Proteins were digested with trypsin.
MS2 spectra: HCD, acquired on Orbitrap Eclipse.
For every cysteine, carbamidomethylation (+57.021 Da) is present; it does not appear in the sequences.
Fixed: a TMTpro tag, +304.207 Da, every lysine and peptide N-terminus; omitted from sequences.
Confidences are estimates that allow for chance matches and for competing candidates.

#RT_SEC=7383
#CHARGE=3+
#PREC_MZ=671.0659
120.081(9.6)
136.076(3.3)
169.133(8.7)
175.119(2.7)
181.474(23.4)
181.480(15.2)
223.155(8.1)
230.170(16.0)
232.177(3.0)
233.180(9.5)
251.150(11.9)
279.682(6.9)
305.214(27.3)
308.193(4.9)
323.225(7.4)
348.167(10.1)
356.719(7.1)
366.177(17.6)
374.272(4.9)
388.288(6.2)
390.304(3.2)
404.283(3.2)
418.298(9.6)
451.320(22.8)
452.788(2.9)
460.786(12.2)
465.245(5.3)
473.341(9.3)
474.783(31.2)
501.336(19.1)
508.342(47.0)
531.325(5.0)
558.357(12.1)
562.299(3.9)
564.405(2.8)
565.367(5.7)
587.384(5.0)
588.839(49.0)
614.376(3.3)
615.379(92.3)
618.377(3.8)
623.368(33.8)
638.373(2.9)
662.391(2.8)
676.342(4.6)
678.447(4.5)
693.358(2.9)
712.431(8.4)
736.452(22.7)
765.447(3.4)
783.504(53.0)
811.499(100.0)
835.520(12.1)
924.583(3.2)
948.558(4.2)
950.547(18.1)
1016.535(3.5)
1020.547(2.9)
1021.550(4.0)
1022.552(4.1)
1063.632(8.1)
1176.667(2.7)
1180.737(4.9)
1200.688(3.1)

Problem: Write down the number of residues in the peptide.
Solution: The peptide has 14 residues.

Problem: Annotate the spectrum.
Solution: 223.155 [HL-28 internal] | 251.150 [HL internal] | 305.214 [whole tag] | 366.177 [HLD internal] | 374.272 [a(1)] | 451.320 [y(1)] | 465.245 [VHLD internal] | 473.341 [a(2)] | 474.783 [b(7)(2+)] | 501.336 [b(2)] | 508.342 [y(2)] | 531.325 [b(8)(2+)] | 558.357 [b(3)] | 562.299 [PVHLD internal] | 587.384 [a(4)] | 588.839 [b(9)(2+)] | 615.379 [b(4)] | 623.368 [y(3)] | 638.373 [b(10)(2+)] | 712.431 [b(5)] | 736.452 [y(4)] | 783.504 [a(6)] | 811.499 [b(6)] | 835.520 [y(5)] | 948.558 [b(7)] | 950.547 [y(6)] | 1063.632 [y(7)] | 1176.667 [b(9)] | 1200.688 [y(8)]

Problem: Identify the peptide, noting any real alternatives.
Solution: {"PVGGPVHLDVLDGK": "confident"}

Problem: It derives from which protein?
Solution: MAP7 domain-containing protein 2 (Map7d2, A2AG50, Mus musculus), residues 669 to 682.